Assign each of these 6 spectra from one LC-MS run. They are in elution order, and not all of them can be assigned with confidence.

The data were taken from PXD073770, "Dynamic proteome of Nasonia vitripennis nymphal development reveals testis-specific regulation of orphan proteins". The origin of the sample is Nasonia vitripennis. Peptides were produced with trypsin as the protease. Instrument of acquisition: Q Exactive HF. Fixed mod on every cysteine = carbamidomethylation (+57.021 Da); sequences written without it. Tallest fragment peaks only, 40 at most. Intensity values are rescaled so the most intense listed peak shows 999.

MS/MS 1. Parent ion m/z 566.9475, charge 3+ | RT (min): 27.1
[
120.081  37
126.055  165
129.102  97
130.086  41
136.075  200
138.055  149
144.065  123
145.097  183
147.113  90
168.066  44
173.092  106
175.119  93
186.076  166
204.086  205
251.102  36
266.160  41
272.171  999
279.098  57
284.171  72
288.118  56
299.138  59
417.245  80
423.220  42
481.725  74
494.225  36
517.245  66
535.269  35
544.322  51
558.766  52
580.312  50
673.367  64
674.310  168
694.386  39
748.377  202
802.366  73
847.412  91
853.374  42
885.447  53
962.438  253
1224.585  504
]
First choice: unidentified

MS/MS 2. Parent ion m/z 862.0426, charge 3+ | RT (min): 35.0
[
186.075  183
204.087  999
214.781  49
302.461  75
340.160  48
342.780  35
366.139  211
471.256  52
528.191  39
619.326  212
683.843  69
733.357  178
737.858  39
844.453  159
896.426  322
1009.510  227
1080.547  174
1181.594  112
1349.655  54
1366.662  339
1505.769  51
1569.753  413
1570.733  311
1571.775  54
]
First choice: N[+1216.4229]ATALYNPM[+15.9949]TVR selected as M+1
Match confidence: high
Monoisotopic mass: 2582.0940 Da
Ions assigned:
HexNAc-H2O oxonium 186.075
HexNAc oxonium 204.087
b4-18 340.160
HexHexNAc oxonium 366.139
b5 471.256
Hex2HexNAc oxonium 528.191
y5 619.326
Y0^2 683.843
y6 733.357
y7 896.426
y8 1009.510
y9 1080.547
y10 1181.594
Y0 1366.662
Y1 1569.753

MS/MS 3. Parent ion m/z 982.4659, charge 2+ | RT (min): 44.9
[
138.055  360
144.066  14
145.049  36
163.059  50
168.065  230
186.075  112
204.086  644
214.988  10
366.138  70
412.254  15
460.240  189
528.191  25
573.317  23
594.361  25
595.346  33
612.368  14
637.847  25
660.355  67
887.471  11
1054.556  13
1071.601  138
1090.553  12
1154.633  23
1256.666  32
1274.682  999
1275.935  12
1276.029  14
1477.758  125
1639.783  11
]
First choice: LAN[+892.3172]ISLPSEK
Match confidence: high
Monoisotopic mass: 1962.9144 Da; Precursor mass error: +1.5 ppm
Ions assigned:
HexNAc fragment oxonium 138.055
HexNAc fragment oxonium 144.066
HexNAc-2H2O oxonium 168.065
HexNAc-H2O oxonium 186.075
HexNAc oxonium 204.086
HexHexNAc oxonium 366.138
b4 412.254
y4 460.240
Hex2HexNAc oxonium 528.191
y5 573.317
b6-18 594.361
b6-17 595.346
b6 612.368
Y1^2 637.847
y6 660.355
y8 887.471
Y0 1071.601
Y1 1274.682
Y2 1477.758

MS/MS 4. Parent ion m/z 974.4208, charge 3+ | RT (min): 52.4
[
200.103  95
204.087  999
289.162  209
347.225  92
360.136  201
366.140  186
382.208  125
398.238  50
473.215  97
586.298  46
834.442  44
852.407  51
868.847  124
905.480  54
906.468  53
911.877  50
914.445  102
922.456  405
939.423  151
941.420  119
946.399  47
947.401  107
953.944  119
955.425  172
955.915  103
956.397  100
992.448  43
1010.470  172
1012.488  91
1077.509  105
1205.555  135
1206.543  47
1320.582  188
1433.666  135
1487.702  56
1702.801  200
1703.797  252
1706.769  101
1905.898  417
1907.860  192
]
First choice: AQCIIDQYSN[+1216.4229]YTVK selected as M+2
Match confidence: high
Monoisotopic mass: 2918.2261 Da
Ions assigned:
b2 200.103
HexNAc oxonium 204.087
y3 347.225
b3 360.136
HexHexNAc oxonium 366.140
b4 473.215
b5 586.298
b8 992.448
Y0 1702.801
Y0 13C 1703.797
Y1 1905.898

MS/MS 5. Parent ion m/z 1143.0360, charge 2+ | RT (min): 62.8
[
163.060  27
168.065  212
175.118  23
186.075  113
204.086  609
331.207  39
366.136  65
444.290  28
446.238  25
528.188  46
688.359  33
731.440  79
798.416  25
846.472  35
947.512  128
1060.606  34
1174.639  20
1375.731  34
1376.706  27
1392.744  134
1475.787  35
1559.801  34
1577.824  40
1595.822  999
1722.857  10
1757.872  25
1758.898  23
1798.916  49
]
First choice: FAN[+892.3172]ITDSSIIGVR
Match confidence: high
Monoisotopic mass: 2284.0581 Da; Precursor mass error: -0.3 ppm
Ions assigned:
HexNAc-2H2O oxonium 168.065
y1 175.118
HexNAc-H2O oxonium 186.075
HexNAc oxonium 204.086
y3 331.207
HexHexNAc oxonium 366.136
y4 444.290
b4 446.238
Hex2HexNAc oxonium 528.188
y7 731.440
Y1^2 798.416
y8 846.472
y9 947.512
y10 1060.606
y11 1174.639
Y0 1392.744
Y1 1595.822
Y2 1798.916

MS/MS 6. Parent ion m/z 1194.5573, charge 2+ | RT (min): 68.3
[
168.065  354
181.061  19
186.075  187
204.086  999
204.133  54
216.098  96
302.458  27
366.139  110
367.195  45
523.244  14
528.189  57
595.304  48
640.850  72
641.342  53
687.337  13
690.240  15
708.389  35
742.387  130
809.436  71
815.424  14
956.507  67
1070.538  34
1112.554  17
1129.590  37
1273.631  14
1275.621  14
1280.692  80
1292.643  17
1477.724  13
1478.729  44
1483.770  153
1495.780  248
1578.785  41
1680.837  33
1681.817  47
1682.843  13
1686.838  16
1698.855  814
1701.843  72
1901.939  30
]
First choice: SQPLN[+892.3172]FTIEVYGK
Match confidence: high
Monoisotopic mass: 2387.0891 Da; Precursor mass error: +4.6 ppm
Ions assigned:
HexNAc-2H2O oxonium 168.065
HexNAc-H2O oxonium 186.075
HexNAc oxonium 204.086
y2 204.133
b2 216.098
HexHexNAc oxonium 366.139
y3 367.195
b5-17 523.244
Hex2HexNAc oxonium 528.189
y5 595.304
y11^2 640.850
b6 687.337
y6 708.389
y7 809.436
y8 956.507
y9 1070.538
b10-17 1112.554
b10 1129.590
b11-17 1275.621
y11 1280.692
b11 1292.643
Y0 1495.780
Y1 1698.855
Y2 1901.939